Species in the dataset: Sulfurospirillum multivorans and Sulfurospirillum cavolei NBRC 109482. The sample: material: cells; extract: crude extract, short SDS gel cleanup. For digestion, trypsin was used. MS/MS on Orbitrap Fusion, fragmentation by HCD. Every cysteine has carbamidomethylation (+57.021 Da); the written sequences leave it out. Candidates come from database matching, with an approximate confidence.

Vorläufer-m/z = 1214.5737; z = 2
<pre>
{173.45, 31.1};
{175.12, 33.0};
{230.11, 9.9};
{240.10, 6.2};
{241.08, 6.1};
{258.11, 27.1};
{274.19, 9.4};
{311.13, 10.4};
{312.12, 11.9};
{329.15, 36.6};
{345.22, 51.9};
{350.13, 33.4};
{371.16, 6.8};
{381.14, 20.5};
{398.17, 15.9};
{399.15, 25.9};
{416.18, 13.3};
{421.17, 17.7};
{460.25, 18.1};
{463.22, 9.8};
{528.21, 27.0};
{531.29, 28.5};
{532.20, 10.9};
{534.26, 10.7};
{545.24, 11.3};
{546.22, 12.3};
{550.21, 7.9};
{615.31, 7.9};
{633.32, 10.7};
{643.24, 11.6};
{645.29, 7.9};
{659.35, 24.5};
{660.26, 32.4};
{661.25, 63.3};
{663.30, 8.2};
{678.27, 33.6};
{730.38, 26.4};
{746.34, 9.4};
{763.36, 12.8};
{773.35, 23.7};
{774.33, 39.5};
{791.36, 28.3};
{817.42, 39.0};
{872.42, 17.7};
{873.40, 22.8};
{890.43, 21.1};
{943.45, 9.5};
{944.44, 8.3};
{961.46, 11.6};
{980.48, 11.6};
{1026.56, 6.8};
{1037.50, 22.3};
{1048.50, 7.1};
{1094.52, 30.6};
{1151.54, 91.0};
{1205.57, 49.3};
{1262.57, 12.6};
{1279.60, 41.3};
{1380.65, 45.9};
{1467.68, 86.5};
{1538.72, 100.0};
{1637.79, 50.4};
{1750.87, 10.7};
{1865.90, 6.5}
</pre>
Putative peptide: QEASFDIVASTQGGGYSAQADAVR [0.99]
PTMs: none; Molecular formula: C102H158N30O39; Calculated mass: 2427.1302 Da; Precursor mass error: +1.1 ppm; Intensity explained: 89%; Backbone bonds with an ion: 22 of 23; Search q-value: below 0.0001; Protein: Small ribosomal subunit protein uS9 (rpsI, A0AA86AQJ7); Location: 57-80; Measured neutral mass: 2427.133 Da; Order not fixed by the main ion series: Q1-E2
Fragment matches: 175.12 [y1]; 230.11 [a2]; 240.10 [b2-H2O]; 241.08 [b2-NH3]; 258.11 [b2]; 274.19 [y2]; 311.13 [b3-H2O]; 312.12 [b3-NH3]; 329.15 [b3]; 345.22 [y3]; 350.13 [int SFD]; 398.17 [b4-H2O]; 399.15 [b4-NH3]; 416.18 [b4]; 421.17 [int ASFD]; 460.25 [y4]; 463.22 [int SFDI]; 531.29 [y5]; 545.24 [b5-H2O]; 546.22 [b5-NH3]; 659.35 [y6]; 660.26 [b6-H2O]; 661.25 [b6-NH3]; 678.27 [b6]; 730.38 [y7]; 763.36 [a7]; 773.35 [b7-H2O]; 774.33 [b7-NH3]; 791.36 [b7]; 817.42 [y8]; 872.42 [b8-H2O]; 873.40 [b8-NH3]; 890.43 [b8]; 943.45 [b9-H2O]; 944.44 [b9-NH3]; 961.46 [b9]; 980.48 [y9]; 1037.50 [y10]; 1048.50 [b10]; 1094.52 [y11]; 1151.54 [y12]; 1205.57 [prec-H2O++]; 1262.57 [y13-NH3]; 1279.60 [y13]; 1380.65 [y14]; 1467.68 [y15]; 1538.72 [y16]; 1637.79 [y17]; 1750.87 [y18]; 1865.90 [y19]